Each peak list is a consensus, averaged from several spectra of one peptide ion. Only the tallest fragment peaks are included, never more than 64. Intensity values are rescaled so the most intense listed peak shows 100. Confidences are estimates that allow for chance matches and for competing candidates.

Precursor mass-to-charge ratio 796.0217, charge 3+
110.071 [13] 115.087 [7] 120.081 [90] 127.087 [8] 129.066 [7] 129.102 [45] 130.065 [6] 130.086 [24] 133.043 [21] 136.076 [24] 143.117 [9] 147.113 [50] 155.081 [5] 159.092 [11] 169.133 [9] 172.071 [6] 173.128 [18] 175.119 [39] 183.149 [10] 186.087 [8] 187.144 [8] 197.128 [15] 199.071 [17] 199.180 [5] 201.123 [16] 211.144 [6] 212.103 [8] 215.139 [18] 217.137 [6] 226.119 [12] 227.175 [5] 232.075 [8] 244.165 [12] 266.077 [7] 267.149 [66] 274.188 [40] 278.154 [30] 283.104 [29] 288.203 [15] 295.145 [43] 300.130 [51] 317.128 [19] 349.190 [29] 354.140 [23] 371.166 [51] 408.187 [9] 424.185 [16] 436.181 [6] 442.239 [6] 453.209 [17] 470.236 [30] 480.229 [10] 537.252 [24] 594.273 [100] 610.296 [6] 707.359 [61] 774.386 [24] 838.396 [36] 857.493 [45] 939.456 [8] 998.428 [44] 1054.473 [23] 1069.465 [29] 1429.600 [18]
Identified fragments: 147.11 -> y(1)+ +K, 278.15 -> y(2)+ +M, 349.19 -> y(3)+ +A, 480.23 -> y(4)+ +M, 537.25 -> y(5)+ +G, 594.27 -> y(6)+ +G, 707.36 -> y(7)+ +L, 838.40 -> y(8)+ +M, 998.43 -> y(9)+ +C[+57.0215], 1069.47 -> y(10)+ +A, 1429.60 -> y(14)+, 172.07 -> b(2)+ +NG, 300.13 -> b(3)+ +Q, 371.17 -> b(4)+ +A, 470.24 -> b(5)+ +V, 129.10 -> y(1)-H2O+, 130.09 -> y(1)-NH3+, 283.10 -> b(3)-NH3+, 354.14 -> b(4)-NH3+, 453.21 -> b(5)-NH3+, 610.30 -> b(7)-H2O+, 939.46 -> b(10)-H2O+, 442.24 -> a(5)+, 186.09 -> GQ internal, 187.14 -> TI-CO internal, 197.13 -> TI-H2O internal, 215.14 -> TI internal, 232.08 -> AC[+57.0215] internal, 317.13 -> GGMA internal, 133.04 -> imm(C(cam))
Putative IDs:
- NGQAVGTN[+0.9840]TIGSSEAC[+57.0215]MLGGMAMK, near certain
Share of listed intensity explained: 56%
Bond coverage: 15 of 23

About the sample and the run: Organism of origin: Escherichia coli. The fragmentation method was HCD.